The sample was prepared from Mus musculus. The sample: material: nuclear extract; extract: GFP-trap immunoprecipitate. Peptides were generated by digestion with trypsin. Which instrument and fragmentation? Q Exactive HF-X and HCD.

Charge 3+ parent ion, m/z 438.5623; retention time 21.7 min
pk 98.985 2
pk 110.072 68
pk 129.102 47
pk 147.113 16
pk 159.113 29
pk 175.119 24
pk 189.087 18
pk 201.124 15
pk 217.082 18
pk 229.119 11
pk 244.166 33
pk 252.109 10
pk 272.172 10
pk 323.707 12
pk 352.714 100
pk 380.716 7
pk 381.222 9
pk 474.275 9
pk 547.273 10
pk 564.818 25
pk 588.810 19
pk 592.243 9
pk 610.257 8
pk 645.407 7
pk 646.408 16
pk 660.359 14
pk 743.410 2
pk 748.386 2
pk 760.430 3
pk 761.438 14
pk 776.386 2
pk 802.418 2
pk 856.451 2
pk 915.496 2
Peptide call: HNDKDYRLPR
Probability: 0.99
Modified residues: none; Calculated monoisotopic mass: 1312.6636 Da; Precursor mass error: +1.1 ppm; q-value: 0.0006; Protein match: WW domain-containing adapter protein with coiled-coil (Wac, Q924H7); Protein positions: 227-236; Species: Mus musculus; Residues whose order the peaks leave open: K4-D5, Y6-L8
Peak labels: 175.12 is y1+, 272.17 is y2+, 352.71 is y5++, 474.28 is y7++, 588.81 is y9++, 252.11 is b2+, 610.26 is b5+, 802.42 is y6-NH3+, 592.24 is b5-H2O+, 110.07 is immonium H